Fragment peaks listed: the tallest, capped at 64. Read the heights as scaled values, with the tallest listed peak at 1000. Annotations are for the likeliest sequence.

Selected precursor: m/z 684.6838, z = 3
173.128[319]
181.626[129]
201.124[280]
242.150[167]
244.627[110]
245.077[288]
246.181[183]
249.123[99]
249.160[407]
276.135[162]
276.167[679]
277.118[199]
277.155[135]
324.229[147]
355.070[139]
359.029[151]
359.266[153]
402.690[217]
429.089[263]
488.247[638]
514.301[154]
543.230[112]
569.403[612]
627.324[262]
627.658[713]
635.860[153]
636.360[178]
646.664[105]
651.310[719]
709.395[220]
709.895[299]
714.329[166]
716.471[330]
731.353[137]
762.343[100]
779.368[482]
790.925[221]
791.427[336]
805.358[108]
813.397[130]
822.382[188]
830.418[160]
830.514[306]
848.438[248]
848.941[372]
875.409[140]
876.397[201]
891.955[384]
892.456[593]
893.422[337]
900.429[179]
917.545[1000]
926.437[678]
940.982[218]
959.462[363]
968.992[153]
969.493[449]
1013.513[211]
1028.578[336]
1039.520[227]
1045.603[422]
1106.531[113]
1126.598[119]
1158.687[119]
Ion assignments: 276.167 [y2 +TR], 488.247 [y4 +PD], 244.627 [y4++], 651.310 [y5 +Y], 779.368 [y6 +Q], 926.437 [y7 +F], 1039.520 [y8 +L], 201.124 [b2 +SL], 900.429 [b8], 1013.513 [b9 +L], 1126.598 [b10 +L], 762.343 [y6-NH3], 173.128 [a2]
Best candidate: SLVDLQDELLFQYPDTR
Certainty: firm, 99%
Elemental formula: C92H142N22O31; Theoretical neutral mass: 2051.0211 Da; Error: +4.1 ppm; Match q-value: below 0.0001; Neutral mass: 2051.030 Da; Residues whose order the peaks leave open: S1-L2, V3-E8, P14-D15, T16-R17
Further peaks fit a co-eluting peptide: LYGNAMTAALQSNFPLLVK (3+, m/z 684.37): 246.181 [y2], 277.155 [b2], 359.266 [y3], 569.403 [y5], 716.471 [y6], 822.382 [b8], 830.514 [y7], 893.422 [b9], 917.545 [y8], 1045.603 [y9], 1158.687 [y10]

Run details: Origin (species): Cricetulus griseus. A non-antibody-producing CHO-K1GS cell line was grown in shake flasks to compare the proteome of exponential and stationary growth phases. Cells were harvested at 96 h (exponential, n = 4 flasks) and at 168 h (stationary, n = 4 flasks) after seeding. Proteins were proteolysed with trypsin. Acquired on Orbitrap Eclipse with HCD.